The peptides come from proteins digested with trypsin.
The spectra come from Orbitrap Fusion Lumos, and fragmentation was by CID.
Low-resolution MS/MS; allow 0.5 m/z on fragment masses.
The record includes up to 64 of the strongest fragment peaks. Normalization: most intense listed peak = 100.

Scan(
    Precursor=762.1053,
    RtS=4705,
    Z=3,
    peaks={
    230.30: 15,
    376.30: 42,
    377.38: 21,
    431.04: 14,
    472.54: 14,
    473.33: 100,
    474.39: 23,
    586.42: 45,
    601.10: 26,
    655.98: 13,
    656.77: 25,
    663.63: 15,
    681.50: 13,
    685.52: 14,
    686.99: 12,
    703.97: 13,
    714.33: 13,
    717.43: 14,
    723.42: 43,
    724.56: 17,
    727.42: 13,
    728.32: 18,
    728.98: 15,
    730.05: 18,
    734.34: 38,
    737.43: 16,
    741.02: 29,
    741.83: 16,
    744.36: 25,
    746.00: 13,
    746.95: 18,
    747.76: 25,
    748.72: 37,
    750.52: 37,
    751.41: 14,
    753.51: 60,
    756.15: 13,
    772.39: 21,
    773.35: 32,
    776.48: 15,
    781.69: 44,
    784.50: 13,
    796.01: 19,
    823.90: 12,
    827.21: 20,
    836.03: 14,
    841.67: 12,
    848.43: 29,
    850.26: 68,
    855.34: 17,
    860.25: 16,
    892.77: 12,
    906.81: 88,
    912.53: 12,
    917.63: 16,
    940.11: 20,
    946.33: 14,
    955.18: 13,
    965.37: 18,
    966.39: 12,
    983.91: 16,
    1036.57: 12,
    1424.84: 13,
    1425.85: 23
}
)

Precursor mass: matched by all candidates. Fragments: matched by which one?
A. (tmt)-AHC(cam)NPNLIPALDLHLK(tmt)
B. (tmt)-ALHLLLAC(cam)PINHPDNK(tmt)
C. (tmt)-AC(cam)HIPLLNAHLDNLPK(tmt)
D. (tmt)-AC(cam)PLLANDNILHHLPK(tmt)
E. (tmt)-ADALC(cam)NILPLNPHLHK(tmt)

Chosen: D ((tmt)-AC(cam)PLLANDNILHHLPK(tmt)). b and y ions with a match: 5 for A, 3 for B, 7 for C, 16 for D and 5 for E.

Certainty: high, 99%
Interpreted peaks: 376.30 [y1] | 431.04 [y5 2+] | 473.33 [y2] | 474.39 [y2 iso1] | 586.42 [y3] | 601.10 [y8 2+] | 703.97 [b11-H2O 2+] | 723.42 [y4] | 724.56 [y4 iso1] | 756.15 [prec-H2O 3+] | 772.39 [b12-H2O 2+] | 781.69 [b12 2+] | 784.50 [b5] | 850.26 [b13 2+] | 855.34 [b6 or y13-H2O 2+] | 906.81 [b14 2+] | 912.53 [y14 2+] | 955.18 [b15 2+] | 1424.84 [b11]